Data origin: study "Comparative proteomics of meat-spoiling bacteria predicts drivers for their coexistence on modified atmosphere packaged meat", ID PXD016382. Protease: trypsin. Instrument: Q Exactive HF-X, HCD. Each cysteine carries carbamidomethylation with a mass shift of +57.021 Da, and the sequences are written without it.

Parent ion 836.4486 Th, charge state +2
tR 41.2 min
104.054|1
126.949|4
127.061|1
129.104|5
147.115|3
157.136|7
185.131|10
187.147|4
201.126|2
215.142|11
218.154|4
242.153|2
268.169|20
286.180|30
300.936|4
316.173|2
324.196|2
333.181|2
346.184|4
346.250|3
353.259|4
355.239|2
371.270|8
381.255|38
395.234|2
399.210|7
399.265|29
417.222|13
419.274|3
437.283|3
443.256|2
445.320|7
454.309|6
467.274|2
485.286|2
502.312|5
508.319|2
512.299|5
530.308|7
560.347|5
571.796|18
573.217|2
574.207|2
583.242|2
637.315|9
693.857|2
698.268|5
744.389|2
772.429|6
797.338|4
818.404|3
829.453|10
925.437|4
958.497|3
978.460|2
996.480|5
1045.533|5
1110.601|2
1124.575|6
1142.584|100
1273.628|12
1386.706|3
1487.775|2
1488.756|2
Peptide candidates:
1) AITLMPSEGPDDVKAK | 99%
Precursor error: +16.6 ppm
Observed mass: 1670.883 Da
Order taken from the database: A1-I2, P10-D11
Interpreted peaks: 147.115 y1; 218.154 y2; 346.250 y3; 445.320 y4; 560.347 y5; 772.429 y7; 829.453 y8; 958.497 y9; 1045.533 y10; 1142.584 y11; 571.796 y11++; 1273.628 y12; 637.315 y12++; 1386.706 y13; 693.857 y13++; 744.389 y14++; 185.131 b2; 286.180 b3; 399.265 b4; 530.308 b5; 129.104 y1-H2O; 201.126 y2-NH3; 1124.575 y11-H2O; 268.169 b3-H2O; 381.255 b4-H2O; 512.299 b5-H2O; 157.136 a2; 371.270 a4; 502.312 a5; 187.147 internal IT-CO; 215.142 internal IT; 346.184 internal TLM; 583.242 internal PSEGPD; 104.054 immonium M